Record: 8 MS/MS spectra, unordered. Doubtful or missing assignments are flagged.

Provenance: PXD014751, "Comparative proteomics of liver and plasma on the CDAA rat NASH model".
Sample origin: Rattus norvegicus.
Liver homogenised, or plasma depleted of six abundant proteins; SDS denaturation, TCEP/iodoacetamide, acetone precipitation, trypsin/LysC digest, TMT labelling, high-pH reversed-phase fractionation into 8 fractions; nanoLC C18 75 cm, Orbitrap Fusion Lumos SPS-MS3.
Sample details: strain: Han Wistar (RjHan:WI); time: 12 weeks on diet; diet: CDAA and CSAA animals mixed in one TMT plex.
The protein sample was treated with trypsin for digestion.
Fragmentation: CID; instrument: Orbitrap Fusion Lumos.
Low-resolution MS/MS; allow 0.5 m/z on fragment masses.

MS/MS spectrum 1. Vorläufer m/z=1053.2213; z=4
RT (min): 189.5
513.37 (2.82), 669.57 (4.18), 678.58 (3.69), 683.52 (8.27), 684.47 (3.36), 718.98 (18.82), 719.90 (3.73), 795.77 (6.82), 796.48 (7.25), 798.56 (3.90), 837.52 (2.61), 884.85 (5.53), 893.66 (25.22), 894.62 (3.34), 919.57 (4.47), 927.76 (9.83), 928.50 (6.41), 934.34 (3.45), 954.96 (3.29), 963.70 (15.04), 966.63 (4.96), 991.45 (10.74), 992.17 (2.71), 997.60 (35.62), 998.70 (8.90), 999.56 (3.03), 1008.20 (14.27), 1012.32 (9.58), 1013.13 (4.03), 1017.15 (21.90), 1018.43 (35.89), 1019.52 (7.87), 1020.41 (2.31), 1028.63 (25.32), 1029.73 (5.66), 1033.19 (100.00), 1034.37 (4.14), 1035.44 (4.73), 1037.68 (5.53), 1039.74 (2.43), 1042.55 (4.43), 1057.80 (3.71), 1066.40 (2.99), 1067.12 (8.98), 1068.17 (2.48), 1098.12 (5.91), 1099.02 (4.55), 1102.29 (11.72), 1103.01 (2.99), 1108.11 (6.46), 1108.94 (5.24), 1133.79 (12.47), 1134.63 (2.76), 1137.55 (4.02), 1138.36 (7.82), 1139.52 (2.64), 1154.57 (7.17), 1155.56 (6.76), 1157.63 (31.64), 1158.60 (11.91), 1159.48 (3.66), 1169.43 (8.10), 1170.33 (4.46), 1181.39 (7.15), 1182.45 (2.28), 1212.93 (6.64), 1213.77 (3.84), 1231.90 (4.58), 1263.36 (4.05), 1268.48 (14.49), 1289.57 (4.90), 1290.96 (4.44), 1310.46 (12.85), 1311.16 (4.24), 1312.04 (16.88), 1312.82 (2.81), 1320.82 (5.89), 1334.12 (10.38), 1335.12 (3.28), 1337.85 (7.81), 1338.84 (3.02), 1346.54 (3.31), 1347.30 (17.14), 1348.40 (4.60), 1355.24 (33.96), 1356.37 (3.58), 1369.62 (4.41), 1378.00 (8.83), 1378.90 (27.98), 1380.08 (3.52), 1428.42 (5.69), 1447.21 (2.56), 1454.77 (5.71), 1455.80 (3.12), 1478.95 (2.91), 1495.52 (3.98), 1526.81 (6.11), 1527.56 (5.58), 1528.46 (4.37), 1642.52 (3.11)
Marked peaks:
513.37 b3
683.52 b5
684.47 b5 M+1
798.56 b6
893.66 b15++
927.76 b7
1008.20 b18++
1042.55 b8
1133.79 y20++
1154.57 y10
1157.63 b9
1158.60 b9 M+1
1169.43 y21++
1310.46 b23++
1312.04 y24-H2O++
1378.90 y25++
1454.77 b12
1455.80 b12 M+1
Candidate peptides:
* (tmt)-LGLGIDEDDPTVDDTSAAVTEEM(ox)PPLEGDDDTSRMEE: 85%
PTMs: a TMT 6/10/11-plex tag on the N-terminus and oxidation on M23
Precursor error: +2.3 ppm
Matched intensity: 24%
Precursor neutral mass: 4208.856 Da
Termini: one end was not made by the enzyme

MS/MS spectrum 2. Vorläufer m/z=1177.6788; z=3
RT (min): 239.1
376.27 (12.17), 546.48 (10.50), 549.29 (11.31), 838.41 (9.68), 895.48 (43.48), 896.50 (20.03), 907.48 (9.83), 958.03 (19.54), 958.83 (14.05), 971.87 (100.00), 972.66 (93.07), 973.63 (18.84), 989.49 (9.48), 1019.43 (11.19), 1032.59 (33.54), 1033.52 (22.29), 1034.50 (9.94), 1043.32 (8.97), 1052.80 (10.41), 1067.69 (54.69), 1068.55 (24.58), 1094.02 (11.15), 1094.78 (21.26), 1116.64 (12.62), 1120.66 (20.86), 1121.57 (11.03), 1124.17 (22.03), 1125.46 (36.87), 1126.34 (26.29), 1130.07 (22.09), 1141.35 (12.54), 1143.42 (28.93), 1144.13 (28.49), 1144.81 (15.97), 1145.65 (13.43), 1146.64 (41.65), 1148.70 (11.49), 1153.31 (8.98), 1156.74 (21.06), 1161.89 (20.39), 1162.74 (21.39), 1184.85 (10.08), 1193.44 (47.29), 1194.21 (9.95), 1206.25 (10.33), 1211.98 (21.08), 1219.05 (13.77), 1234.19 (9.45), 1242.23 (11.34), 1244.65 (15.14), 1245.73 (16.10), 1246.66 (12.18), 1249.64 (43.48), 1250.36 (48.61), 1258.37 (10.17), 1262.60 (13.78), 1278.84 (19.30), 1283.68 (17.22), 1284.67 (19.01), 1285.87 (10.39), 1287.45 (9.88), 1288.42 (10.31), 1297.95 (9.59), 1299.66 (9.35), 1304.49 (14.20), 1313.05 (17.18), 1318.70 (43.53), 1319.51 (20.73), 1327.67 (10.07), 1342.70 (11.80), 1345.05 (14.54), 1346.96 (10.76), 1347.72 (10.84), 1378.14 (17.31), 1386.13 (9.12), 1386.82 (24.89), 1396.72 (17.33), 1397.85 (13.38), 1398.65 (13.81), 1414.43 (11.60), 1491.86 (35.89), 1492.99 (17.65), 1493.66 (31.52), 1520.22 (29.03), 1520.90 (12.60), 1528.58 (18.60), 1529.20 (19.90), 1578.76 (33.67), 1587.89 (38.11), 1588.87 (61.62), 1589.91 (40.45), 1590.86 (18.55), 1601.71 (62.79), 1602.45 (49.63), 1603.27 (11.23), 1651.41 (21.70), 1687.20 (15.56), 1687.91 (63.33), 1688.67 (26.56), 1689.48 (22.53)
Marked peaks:
376.27 y1
546.48 y3
549.29 b3
838.41 y5
895.48 y6
896.50 y6 M+1
971.87 b13++
1032.59 y7
1033.52 y7 M+1
1120.66 b8
1121.57 b8 M+1
1143.42 b16++
1244.65 y9
1249.64 b18++
1283.68 b9
1386.13 y20++
1396.72 b10
1397.85 b10 M+1
1587.89 y12
Candidate peptides:
* (tmt)-VYGPIFTLYLGMK(tmt)PFVVLHGYEAVK(tmt) with an M+2 precursor: 99%
PTMs: a TMT 6/10/11-plex tag on the N-terminus, a TMT 6/10/11-plex tag on K13 and a TMT 6/10/11-plex tag on K25
Matched intensity: 21%
Protein: Cytochrome P450 2C11 (Cyp2c11, P08683)
Protein positions: 60-84
Precursor neutral mass: 3530.015 Da (M+2 peak)

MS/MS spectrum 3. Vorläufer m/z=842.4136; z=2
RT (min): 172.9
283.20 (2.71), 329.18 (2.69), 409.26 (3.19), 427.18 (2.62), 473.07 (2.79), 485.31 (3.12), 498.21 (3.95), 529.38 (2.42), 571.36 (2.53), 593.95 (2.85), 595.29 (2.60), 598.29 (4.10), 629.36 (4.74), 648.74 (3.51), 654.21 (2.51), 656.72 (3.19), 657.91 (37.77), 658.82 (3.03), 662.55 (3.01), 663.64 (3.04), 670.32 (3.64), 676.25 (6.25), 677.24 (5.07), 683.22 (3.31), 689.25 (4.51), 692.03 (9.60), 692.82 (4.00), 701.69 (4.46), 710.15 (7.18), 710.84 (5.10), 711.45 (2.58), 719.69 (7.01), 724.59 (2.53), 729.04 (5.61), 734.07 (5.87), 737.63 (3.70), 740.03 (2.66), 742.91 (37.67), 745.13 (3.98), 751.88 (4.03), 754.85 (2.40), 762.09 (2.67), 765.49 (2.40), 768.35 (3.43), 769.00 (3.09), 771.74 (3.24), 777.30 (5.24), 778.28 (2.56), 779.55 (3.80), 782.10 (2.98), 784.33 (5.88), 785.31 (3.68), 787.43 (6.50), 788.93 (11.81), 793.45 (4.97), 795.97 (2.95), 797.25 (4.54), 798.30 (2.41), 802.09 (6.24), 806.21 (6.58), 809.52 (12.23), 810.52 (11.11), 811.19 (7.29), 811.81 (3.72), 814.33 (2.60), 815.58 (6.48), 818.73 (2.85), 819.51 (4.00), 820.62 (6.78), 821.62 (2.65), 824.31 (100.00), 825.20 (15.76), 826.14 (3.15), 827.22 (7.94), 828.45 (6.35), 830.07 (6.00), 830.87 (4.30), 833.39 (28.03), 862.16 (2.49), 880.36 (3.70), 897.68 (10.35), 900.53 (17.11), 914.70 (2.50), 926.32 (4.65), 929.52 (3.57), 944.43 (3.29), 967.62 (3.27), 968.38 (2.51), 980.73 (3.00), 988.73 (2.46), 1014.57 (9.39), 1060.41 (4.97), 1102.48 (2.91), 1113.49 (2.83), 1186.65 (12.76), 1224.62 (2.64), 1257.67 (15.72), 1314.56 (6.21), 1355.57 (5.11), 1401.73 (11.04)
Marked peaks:
283.20 y2
329.18 b1
427.18 y4
498.21 y5
571.36 b3
595.29 y6-H2O
670.32 y7
784.33 y8
785.31 y8 M+1
787.43 b5
833.39 precursor-H2O++
880.36 y9-NH3
900.53 b6
1014.57 b7
1113.49 y11
1186.65 b9
1257.67 b10
1355.57 y13
1401.73 b12
Candidate peptides:
* (tmt)-VELSEINGDAGSTY: 99%
PTMs: a TMT 6/10/11-plex tag on the N-terminus
Precursor error: -4.5 ppm
Matched intensity: 21%
Precursor neutral mass: 1682.813 Da
Termini: one end was not made by the enzyme

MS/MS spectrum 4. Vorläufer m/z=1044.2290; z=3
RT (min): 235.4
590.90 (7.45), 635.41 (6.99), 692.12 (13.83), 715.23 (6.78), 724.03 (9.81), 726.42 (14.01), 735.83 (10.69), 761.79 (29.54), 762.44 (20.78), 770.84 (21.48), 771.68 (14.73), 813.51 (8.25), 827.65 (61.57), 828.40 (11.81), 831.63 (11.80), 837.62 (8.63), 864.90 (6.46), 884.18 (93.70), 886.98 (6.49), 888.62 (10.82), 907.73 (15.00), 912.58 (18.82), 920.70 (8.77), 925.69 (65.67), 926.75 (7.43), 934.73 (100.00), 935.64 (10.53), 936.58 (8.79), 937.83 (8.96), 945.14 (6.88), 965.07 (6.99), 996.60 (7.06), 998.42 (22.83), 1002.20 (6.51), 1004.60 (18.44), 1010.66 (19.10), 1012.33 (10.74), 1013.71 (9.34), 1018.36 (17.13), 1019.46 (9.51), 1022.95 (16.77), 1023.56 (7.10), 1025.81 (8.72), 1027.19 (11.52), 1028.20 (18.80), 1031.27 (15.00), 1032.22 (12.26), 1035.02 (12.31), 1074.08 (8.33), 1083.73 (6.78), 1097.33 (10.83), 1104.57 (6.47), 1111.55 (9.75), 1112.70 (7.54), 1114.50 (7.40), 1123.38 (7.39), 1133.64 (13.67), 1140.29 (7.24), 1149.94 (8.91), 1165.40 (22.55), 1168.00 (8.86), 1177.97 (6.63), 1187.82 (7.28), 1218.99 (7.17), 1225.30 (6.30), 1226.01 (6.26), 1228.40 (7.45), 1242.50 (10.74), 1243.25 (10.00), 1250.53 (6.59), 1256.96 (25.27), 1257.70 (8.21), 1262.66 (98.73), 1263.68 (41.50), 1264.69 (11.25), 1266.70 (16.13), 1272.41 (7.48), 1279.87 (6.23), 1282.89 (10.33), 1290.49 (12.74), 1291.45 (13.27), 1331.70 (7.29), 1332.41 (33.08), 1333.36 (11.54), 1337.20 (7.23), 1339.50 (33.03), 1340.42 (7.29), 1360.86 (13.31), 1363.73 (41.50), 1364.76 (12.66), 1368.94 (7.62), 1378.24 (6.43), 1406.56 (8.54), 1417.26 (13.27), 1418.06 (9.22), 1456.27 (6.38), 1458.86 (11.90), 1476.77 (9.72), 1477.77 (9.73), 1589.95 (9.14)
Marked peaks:
635.41 b10++
726.42 b12-H2O++
770.84 b13++
827.65 b14++
884.18 b15++
925.69 b16-H2O++
934.73 b16++
1018.36 b18++
1114.50 y18++
1165.40 y8
1256.96 y21++
1262.66 y9
1263.68 y9 M+1
1363.73 y10
1364.76 y10 M+1
1476.77 y11
1477.77 y11 M+1
1589.95 y12
Candidate peptides:
* (tmt)-NSVSTALEHTLSALLTPAEQTSSWK(tmt) with an M+1 precursor: 98%
PTMs: a TMT 6/10/11-plex tag on the N-terminus and a TMT 6/10/11-plex tag on K25
Matched intensity: 42%
Protein: Apolipoprotein B-100 (Apob, Q7TMA5)
Protein positions: 1927-1951
Precursor neutral mass: 3129.665 Da (M+1 peak)

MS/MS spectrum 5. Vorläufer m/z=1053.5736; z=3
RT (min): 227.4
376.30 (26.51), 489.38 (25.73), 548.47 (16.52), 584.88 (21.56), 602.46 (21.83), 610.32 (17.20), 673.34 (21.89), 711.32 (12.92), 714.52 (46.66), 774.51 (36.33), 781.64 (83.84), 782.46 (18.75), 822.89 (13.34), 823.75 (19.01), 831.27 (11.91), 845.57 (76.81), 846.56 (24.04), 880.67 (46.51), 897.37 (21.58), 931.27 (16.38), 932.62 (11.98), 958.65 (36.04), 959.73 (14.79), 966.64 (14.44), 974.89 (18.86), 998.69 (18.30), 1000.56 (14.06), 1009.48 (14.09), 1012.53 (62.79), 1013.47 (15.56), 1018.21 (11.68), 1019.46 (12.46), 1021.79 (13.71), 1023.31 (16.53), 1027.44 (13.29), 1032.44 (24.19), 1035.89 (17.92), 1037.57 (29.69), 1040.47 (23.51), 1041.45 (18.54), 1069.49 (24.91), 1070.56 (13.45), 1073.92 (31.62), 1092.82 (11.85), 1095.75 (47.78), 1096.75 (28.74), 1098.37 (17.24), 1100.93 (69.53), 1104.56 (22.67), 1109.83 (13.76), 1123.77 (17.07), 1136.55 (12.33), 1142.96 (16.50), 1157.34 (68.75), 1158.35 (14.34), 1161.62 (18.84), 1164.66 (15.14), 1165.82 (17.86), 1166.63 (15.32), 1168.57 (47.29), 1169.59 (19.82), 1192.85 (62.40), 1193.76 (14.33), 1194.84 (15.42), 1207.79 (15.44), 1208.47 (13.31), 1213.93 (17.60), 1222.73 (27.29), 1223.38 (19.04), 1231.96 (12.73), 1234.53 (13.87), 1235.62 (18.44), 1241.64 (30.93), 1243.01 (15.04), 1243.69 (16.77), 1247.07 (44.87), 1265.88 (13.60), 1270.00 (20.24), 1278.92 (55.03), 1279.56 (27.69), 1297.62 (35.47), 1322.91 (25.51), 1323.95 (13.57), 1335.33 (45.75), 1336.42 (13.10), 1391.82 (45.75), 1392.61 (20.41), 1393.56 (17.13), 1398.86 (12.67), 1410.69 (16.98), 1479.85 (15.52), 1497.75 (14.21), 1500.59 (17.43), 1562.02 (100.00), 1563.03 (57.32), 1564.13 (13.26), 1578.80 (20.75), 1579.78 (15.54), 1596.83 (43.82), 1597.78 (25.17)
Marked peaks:
376.30 y1
489.38 y2
602.46 y3
610.32 b3
711.32 b4
774.51 y5
781.64 y14++
831.27 y15++
845.57 y6
846.56 y6 M+1
897.37 b6
931.27 y17++
958.65 y7
959.73 y7 M+1
1012.53 b7
1013.47 b7 M+1
1069.49 b8
1070.56 b8 M+1
1073.92 y20++
1095.75 y8
1096.75 y8 M+1
1100.93 b20++
1157.34 b21++
1168.57 b9
1169.59 b9 M+1
1192.85 b22++
1194.84 y9
1265.88 y10
1278.92 b24++
1279.56 b10-H2O
1297.62 b10
1322.91 y11
1323.95 y11 M+1
1335.33 b25++
1391.82 b26++
1410.69 b11
1497.75 b12
1562.02 y14
1563.03 y14 M+1
1578.80 b13-H2O
1579.78 b13-H2O M+1
1596.83 b13
1597.78 b13 M+1
Candidate peptides:
* (tmt)-C(cam)GYTGEDGVEISVPAAGAVHLATALLK(tmt) with an M+1 precursor: 99%
PTMs: a TMT 6/10/11-plex tag on the N-terminus, carbamidomethylation on C1 and a TMT 6/10/11-plex tag on K27
Matched intensity: 58%
Protein: Aminomethyltransferase (Amt, Q5XI85)
Protein positions: 223-249
Precursor neutral mass: 3157.699 Da (M+1 peak)

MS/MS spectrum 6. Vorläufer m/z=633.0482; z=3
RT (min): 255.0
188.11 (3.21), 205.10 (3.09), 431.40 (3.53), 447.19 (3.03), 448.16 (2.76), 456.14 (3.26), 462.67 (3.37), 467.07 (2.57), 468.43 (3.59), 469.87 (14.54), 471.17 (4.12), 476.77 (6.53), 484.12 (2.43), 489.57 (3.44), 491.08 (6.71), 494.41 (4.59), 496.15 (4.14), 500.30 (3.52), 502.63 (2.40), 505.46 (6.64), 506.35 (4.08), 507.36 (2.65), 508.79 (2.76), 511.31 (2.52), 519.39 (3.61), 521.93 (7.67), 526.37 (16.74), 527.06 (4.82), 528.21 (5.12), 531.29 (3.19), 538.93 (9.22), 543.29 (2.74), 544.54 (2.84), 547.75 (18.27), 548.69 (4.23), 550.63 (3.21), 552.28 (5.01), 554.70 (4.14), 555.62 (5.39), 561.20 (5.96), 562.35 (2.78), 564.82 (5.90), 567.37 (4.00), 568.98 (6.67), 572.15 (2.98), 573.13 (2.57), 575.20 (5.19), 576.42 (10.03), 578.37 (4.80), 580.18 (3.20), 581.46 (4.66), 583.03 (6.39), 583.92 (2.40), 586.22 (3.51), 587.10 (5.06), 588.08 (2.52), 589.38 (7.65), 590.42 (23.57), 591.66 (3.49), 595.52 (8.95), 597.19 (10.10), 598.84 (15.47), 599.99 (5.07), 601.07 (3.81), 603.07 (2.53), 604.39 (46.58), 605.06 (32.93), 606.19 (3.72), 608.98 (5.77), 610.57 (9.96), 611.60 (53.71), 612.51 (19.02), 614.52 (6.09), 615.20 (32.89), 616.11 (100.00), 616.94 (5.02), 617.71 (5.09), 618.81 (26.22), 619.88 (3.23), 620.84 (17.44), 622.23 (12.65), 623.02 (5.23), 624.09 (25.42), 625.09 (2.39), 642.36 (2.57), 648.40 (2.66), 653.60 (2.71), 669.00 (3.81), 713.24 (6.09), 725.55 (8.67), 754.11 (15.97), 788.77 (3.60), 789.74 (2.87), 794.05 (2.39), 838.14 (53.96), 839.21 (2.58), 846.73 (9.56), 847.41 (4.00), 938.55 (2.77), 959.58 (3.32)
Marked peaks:
205.10 y1
469.87 b8++
526.37 b9++
595.52 b11-H2O++
604.39 b11++
725.55 b13++
754.11 b14++
838.14 b16-H2O++
938.55 b8
959.58 y9
Candidate peptides:
* (tmt)-LVVIGAGVIGVELGSVW: 85%
PTMs: a TMT 6/10/11-plex tag on the N-terminus
Precursor error: -3.1 ppm
Matched intensity: 19%
Protein: Dihydrolipoyl dehydrogenase, mitochondrial (Dld, Q6P6R2)
Protein positions: 216-232
Precursor neutral mass: 1896.123 Da
Termini: one end was not made by the enzyme

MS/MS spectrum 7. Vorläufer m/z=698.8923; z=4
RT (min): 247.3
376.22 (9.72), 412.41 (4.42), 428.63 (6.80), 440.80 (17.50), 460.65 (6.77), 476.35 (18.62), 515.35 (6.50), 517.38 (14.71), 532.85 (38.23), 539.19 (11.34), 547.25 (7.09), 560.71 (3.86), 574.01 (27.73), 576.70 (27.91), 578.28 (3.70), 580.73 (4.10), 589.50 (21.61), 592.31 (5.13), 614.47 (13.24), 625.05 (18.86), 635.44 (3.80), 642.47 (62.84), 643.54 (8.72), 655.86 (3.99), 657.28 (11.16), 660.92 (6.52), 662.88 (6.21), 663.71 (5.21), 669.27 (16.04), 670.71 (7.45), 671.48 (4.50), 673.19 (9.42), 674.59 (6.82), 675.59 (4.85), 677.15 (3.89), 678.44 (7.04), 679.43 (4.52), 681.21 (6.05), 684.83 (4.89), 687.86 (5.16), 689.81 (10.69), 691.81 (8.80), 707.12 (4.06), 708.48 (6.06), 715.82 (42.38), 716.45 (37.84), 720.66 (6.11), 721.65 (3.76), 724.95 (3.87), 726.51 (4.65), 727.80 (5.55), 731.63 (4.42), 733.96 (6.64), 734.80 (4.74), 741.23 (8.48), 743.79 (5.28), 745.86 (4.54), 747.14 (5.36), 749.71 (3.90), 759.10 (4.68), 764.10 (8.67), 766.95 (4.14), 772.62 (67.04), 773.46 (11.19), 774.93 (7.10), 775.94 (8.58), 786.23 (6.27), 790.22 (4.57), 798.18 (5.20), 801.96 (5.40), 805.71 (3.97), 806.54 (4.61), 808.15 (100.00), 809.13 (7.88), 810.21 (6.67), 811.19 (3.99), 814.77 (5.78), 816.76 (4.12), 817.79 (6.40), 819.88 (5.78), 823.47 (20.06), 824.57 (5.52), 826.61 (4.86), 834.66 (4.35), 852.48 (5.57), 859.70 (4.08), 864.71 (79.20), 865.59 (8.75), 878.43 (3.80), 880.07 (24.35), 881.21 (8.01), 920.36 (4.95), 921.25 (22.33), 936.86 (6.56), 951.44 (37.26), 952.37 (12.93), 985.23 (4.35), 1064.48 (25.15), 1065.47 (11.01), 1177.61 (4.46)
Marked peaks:
376.22 y1
440.80 b6++
476.35 b7++
517.38 y7++
532.85 b8++
539.19 y12+++
547.25 b3
574.01 y8++
589.50 b9++
592.31 y3
614.47 y14+++
625.05 b10++
642.47 y9++
657.28 y16+++
715.82 y10++
772.62 y11++
808.15 y12++
823.47 b5 or b13++
864.71 y13++
880.07 b14++
921.25 y14++
951.44 b7
952.37 b7 M+1
1064.48 b8
1065.47 b8 M+1
1177.61 b9
Candidate peptides:
* (tmt)-GMEFEGAIIALFHLLATRTDK(tmt) with an M+1 precursor: 99%
PTMs: a TMT 6/10/11-plex tag on the N-terminus and a TMT 6/10/11-plex tag on K21
Matched intensity: 60%
Precursor neutral mass: 2791.540 Da (M+1 peak)

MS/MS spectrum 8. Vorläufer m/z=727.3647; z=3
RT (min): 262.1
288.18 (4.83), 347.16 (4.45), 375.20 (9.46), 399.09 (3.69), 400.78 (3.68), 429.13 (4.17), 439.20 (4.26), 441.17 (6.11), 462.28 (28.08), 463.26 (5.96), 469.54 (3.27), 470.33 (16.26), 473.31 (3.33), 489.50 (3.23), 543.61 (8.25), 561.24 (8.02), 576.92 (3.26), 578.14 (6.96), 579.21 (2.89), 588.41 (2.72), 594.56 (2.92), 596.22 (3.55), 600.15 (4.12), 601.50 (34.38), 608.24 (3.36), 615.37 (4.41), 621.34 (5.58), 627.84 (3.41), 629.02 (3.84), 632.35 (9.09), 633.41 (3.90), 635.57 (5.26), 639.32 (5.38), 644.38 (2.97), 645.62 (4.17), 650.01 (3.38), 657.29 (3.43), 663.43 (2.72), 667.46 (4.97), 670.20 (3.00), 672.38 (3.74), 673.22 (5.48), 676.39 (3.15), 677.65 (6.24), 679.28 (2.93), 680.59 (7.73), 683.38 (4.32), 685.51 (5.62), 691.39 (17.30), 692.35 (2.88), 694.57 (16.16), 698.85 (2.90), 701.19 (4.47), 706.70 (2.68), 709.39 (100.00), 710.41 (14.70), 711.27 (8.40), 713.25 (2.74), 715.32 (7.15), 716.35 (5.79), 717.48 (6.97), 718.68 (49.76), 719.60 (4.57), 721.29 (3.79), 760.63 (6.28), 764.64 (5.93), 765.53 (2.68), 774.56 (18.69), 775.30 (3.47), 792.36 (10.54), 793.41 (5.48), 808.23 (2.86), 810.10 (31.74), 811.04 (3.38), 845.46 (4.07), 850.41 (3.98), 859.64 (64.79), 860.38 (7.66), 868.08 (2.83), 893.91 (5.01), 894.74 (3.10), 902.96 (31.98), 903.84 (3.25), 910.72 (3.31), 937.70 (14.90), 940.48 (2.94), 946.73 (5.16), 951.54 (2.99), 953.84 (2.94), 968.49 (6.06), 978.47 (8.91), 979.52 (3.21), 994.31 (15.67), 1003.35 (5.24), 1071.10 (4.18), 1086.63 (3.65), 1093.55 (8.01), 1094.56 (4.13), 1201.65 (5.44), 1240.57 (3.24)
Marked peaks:
288.18 y2
543.61 y9++
601.50 y5 or y10++
632.35 b4
633.41 b4 M+1
694.57 y11++
774.56 y12++
792.36 b5
793.41 b5 M+1
937.70 b14-H2O++
978.47 b6
979.52 b6 M+1
1086.63 y9
1093.55 b7
1094.56 b7 M+1
1201.65 y10
Candidate peptides:
* (tmt)-DSLSC(cam)WDPEMQSLLLR with an M+1 precursor: 35%
Precursor neutral mass: 2179.072 Da (M+1 peak)